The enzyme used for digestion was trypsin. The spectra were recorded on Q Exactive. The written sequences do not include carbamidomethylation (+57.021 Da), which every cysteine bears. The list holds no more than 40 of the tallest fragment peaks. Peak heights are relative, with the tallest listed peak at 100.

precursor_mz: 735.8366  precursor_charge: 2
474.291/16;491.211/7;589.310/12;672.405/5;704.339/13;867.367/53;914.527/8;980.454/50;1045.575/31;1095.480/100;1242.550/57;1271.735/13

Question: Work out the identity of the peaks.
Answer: {"589.310": "y4", "704.339": "y5 +D", "867.367": "y6 +M[+31.9898]", "980.454": "y7 +I", "1095.480": "y8 +D", "1242.550": "y9 +F", "491.211": "b4"}

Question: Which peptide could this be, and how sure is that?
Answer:
1) DLFDIM[+31.9898]DDWLR, fairly confident